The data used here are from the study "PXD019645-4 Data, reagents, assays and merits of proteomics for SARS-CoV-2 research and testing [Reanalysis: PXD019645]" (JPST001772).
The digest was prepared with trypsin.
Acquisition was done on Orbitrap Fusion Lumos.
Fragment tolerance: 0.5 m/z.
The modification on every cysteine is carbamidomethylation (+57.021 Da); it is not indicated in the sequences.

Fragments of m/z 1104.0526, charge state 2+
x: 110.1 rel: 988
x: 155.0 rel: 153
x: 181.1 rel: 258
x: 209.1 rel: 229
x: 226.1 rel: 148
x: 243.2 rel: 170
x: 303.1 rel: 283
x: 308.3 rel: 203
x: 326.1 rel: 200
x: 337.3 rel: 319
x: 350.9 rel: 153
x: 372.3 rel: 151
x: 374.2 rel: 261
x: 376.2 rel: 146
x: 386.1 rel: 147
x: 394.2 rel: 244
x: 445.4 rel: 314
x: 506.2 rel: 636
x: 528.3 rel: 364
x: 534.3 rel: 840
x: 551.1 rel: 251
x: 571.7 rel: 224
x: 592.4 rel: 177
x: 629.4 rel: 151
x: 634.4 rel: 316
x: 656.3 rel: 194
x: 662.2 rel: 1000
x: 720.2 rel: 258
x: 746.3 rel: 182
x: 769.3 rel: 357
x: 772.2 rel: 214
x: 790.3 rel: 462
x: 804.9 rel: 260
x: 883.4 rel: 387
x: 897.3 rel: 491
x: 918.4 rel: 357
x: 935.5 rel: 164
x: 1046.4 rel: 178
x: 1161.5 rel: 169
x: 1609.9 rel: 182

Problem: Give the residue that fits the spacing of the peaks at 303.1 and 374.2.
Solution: The match is alanine (A): gap 71.1, residue mass 71.0.

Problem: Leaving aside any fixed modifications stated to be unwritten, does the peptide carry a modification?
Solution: Yes, list cyclisation to pyroglutamate on the N-terminus and oxidation on M15.

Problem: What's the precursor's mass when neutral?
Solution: Subtract 1.00728 from the m/z and multiply the result by 2: 2206.091 Da.

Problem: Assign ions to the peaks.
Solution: y2 = 303.1, y3 = 374.2, y4 = 445.4, y5 = 592.4, y6 = 720.2, y10 = 1161.5, b3 = 326.1, b5 = 534.3, b6 = 662.2, b7 = 790.3, b8 = 918.4, b9 = 1046.4, b7-H2O = 772.2, a5 = 506.2, a6 = 634.4, immonium H = 110.1

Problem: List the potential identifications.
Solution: [-17.0265]-QTIAHQQQQLTNLQM[+15.9949]AAQR
How sure: near certain, 99%
Alternative assignments: none

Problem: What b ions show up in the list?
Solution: b3, b5, b6, b7, b8 and b9.

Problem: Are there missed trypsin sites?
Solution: None were missed.

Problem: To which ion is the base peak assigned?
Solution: m/z 662.2 = b6; the first 6 residues (QTIAHQ), charge 1+.